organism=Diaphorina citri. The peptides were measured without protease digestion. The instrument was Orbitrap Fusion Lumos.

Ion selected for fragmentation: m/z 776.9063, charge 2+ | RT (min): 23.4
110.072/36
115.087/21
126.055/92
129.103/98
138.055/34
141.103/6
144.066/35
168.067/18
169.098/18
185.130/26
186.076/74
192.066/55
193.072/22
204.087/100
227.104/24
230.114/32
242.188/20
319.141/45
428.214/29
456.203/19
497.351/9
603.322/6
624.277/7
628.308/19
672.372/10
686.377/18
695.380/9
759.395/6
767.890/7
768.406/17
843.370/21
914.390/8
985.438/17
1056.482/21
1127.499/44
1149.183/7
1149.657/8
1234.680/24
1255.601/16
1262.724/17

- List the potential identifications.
  LAIKAAAAHSYHHY
Confidence in the match: secure

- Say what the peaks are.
  y2 319.14; y10 1127.50; H immonium 110.07; b2 185.13; b12 1234.68; y9 1056.48; y6 843.37; y11++ 628.31; y3 456.20; b13++ 686.38; prec-NH3++ 768.41; y8 985.44; y11 1255.60; b5 497.35; y7 914.39; prec-H2O++ 767.89

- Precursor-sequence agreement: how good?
  Since the calculated m/z is 776.9046, the error works out to +2.2 ppm.